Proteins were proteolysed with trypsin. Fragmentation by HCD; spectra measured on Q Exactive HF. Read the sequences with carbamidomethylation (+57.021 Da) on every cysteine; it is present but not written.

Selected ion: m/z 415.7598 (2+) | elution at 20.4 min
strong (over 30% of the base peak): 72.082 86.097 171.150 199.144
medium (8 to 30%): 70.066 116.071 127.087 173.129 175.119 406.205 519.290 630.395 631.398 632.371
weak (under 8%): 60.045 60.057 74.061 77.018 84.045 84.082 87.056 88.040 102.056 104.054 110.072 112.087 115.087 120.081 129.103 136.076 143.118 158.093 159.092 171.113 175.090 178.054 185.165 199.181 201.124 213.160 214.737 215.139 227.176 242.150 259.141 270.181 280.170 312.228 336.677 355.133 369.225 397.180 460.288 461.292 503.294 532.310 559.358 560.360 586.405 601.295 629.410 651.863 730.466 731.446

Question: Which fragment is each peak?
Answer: 175.119 (y1 +R), 406.205 (y4 +GSS), 519.290 (y5 +L), 632.371 (y6 +L), 731.446 (y7 +V), 199.144 (b2 +VV), 312.228 (b3 +L), 158.093 (y1-NH3), 171.150 (a2), 143.118 (internal LG-CO), 171.113 (internal LG), 185.165 (internal VL-CO), 199.181 (internal LL-CO), 213.160 (internal VL), 227.176 (internal LL), 60.045 (imm. S), 72.082 (imm. V), 86.097 (imm. L/I), 112.087 (imm. R-NH3)

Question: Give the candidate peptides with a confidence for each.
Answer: VVLLGSSR (98%)
Probable co-eluting peptide: VVAVALTR [z=2] - 270.181 (b3), 460.288 (y4), 559.358 (y5), 630.395 (y6)